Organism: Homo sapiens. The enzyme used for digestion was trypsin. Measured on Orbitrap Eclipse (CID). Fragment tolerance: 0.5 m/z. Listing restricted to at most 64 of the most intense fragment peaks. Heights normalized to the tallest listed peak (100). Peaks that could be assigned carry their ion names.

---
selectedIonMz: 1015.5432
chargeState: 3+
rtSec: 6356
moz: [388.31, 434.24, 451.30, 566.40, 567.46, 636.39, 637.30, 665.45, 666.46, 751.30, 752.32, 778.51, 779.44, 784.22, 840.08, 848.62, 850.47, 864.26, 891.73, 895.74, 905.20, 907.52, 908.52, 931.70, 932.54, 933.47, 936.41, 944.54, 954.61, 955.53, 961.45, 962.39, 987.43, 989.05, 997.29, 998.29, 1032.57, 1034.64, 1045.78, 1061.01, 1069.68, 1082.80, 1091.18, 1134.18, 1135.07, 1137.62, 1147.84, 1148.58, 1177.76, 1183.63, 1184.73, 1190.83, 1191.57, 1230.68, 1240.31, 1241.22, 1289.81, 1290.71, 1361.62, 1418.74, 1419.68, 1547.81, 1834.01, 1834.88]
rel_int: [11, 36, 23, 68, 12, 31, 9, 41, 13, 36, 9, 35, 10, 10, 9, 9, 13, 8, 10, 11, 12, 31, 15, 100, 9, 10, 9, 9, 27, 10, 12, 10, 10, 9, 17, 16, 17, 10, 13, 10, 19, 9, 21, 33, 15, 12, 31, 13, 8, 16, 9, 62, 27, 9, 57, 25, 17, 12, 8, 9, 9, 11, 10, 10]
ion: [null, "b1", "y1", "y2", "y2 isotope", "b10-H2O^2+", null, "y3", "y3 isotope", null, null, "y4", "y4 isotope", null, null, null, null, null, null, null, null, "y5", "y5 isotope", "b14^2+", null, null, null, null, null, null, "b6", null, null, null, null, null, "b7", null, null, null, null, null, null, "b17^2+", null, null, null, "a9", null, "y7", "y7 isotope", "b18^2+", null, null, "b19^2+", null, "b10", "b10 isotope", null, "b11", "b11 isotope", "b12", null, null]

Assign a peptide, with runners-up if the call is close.
(tmtpro)-EPPVYAAGSLEEQWYLEIVDK(tmtpro)
Certainty: firm, 99%

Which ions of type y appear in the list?
y1, y2, y3, y4, y5 and y7.

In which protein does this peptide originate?
Zinc finger protein 512 (ZNF512, Q96ME7), residues 146 to 166.

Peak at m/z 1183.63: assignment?
m/z 1183.63 corresponds to y7, i.e. the last 7 residues (YLEIVDK), charge 1+.